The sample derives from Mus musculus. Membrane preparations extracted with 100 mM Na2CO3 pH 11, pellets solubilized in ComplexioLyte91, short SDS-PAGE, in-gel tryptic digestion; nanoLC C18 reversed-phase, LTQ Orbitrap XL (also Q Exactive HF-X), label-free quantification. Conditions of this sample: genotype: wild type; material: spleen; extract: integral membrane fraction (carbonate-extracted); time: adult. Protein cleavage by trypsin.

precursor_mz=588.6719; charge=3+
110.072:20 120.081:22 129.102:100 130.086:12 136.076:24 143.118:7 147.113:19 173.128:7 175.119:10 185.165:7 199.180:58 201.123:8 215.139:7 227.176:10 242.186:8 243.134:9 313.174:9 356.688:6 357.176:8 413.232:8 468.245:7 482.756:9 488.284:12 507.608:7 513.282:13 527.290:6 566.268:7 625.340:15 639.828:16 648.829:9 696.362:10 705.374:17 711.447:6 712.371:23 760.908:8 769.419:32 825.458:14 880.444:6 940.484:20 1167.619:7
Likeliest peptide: LIKLENLDLSHNNLK (99%)
Modified residues: none
Chemical formula: C78H134N22O24
Share of listed intensity explained: 82%
Bonds covered: 11 of 14
Neutral mass: 1762.994 Da
Order not fixed by the main ion series: N12-L14
Ion assignments: 110.072 Imm-H, 129.102 y1-H2O, 130.086 y1-NH3, 147.113 y1, 173.128 internal LS-CO, 199.180 a2, 201.123 internal LS, 215.139 internal LE-CO, 227.176 b2, 242.186 y2-H2O, 243.134 internal LE, 313.174 y5 2+, 356.688 y6 2+, 357.176 internal LEN, 413.232 y7 2+, 488.284 y4, 513.282 y13 3+, 527.290 y9 2+, 625.340 y5, 639.828 y11-H2O 2+, 648.829 y11 2+, 696.362 y12-H2O 2+, 705.374 y12 2+, 711.447 b6, 712.371 y6, 760.908 y13-NH3 2+, 769.419 y13 2+, 825.458 y7, 940.484 y8, 1167.619 y10